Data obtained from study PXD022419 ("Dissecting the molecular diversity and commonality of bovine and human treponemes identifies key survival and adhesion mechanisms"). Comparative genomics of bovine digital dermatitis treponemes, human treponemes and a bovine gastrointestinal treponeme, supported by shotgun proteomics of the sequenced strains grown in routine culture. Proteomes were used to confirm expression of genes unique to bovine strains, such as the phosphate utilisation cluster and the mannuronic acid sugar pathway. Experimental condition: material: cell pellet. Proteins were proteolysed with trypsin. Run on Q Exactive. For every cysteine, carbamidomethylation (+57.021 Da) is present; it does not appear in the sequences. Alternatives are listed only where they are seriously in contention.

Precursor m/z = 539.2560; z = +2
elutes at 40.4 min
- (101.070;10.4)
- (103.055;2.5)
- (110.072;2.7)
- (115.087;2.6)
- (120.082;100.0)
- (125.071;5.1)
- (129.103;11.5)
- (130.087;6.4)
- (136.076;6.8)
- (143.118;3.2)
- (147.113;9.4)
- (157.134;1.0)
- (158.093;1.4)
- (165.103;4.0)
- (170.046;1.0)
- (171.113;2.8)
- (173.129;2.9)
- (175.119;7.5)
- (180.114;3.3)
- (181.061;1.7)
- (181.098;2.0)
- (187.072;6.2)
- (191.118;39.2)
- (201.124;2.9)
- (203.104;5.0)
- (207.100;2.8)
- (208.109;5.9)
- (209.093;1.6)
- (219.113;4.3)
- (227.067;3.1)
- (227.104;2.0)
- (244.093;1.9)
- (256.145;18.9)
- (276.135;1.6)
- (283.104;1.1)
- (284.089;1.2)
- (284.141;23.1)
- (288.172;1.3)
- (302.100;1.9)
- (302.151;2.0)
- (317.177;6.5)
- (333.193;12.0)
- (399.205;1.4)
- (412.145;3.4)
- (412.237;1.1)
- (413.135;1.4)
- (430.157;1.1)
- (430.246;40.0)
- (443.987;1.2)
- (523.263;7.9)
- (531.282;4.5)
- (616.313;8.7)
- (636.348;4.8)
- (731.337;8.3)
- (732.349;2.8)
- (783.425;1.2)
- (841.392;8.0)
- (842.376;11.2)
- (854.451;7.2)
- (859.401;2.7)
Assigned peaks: 147.113 y1; 333.193 y2; 430.246 y3; 616.313 y5; 731.337 y6; 859.401 y7; 219.113 b2; 129.103 y1-H2O; 130.087 y1-NH3; 412.237 y3-H2O; 841.392 y7-H2O; 842.376 y7-NH3; 191.118 a2; 187.072 int GE; 209.093 int EP-H2O; 227.104 int EP; 244.093 int QD; 256.145 int PW-CO; 276.135 int FQ; 284.089 int DGE-H2O; 284.141 int PW; 302.100 int DGE; 430.157 int QDGE; 101.070 imm(Q); 120.082 imm(F)
Candidates:
1. AFQDGEPWK - confident
Formula: C50H68N12O15
Calculated monoisotopic mass: 1076.4927 Da
Mass error: +4.4 ppm
Share of listed intensity explained: 74%
Cleavages seen: 6 of 8
Measured neutral mass: 1076.497 Da